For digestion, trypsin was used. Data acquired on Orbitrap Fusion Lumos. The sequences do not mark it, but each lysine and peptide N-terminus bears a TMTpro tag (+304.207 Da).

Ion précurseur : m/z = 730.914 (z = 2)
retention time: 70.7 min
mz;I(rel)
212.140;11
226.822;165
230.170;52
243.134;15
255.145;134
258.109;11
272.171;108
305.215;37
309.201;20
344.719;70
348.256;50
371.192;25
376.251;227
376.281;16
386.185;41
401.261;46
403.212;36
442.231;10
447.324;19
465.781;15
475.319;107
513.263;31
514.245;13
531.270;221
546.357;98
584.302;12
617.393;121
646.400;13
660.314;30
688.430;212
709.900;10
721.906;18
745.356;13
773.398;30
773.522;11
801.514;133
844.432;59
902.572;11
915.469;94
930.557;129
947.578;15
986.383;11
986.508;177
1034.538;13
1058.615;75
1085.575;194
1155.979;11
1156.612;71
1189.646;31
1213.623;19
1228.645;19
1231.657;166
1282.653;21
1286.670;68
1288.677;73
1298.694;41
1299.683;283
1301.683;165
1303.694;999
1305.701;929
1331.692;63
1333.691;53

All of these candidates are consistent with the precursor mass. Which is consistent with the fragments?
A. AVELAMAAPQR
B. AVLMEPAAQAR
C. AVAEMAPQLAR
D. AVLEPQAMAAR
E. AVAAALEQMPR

AVAAALEQMPR, listed as E.

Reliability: 0.99
Assignments:
255.15 y2-NH3
272.17 y2
305.22 intact tag
348.26 a1
371.19 int(LEQ)
376.25 b1
386.19 y3-NH3
403.21 y3
442.23 int(ALEQ)
447.32 a2
475.32 b2
513.26 y4-H2O
514.25 y4-NH3
531.27 y4
546.36 b3
617.39 b4
660.31 y5
688.43 b5
721.91 prec-H2O²⁺
773.40 y6
773.52 a6
801.51 b6
844.43 y7
915.47 y8
930.56 b7
986.51 y9
1058.62 b8
1085.58 y10
1189.65 b9